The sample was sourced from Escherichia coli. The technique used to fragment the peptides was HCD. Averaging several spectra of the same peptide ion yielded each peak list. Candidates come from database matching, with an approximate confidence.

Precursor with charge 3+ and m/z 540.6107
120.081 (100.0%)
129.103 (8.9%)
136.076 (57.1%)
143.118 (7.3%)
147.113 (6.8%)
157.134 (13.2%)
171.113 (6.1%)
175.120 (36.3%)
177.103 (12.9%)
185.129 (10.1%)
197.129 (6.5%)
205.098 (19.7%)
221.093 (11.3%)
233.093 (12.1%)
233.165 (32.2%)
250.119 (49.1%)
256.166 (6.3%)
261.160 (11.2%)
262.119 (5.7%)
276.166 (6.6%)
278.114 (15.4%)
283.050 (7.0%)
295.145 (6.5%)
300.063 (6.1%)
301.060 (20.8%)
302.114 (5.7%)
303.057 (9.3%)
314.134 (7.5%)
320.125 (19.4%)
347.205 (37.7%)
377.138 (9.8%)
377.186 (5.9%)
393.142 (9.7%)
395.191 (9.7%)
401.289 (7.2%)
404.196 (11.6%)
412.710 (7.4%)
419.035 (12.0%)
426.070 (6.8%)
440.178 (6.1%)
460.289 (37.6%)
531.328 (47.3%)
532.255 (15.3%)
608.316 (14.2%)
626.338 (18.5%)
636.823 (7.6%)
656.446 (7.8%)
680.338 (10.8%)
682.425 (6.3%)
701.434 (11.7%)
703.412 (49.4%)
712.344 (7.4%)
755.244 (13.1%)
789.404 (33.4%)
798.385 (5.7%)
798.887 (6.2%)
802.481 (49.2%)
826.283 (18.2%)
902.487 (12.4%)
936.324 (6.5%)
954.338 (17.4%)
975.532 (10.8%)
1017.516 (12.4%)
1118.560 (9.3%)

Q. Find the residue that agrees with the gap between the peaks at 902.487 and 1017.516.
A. That is a gap of 115.029, so it matches aspartate (D) (residue mass 115.027).

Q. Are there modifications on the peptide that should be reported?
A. No modifications to list.

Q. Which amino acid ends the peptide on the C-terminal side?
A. R (arginine).

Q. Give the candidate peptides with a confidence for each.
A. LFSGPTDIYSHQVR (0.99)

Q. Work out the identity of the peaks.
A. y1 at 175.120; y5 at 626.338; y6 at 789.404; y7 at 902.487; y8 at 1017.516; y9 at 1118.560; y10²⁺ at 608.316; y11²⁺ at 636.823; y12²⁺ at 680.338; b2 at 261.160; a2 at 233.165; int(PTD) at 314.134; imm F at 120.081; imm Y at 136.076

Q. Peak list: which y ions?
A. y1, y5, y6, y7, y8, y9, y10, y11 and y12.

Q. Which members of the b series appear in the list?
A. b2.

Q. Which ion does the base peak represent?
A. The m/z 120.081 peak is imm F, meaning the immonium ion of phenylalanine.

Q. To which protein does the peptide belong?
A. Stringent starvation protein A (sspA, P0ACA3), residues 13 to 26.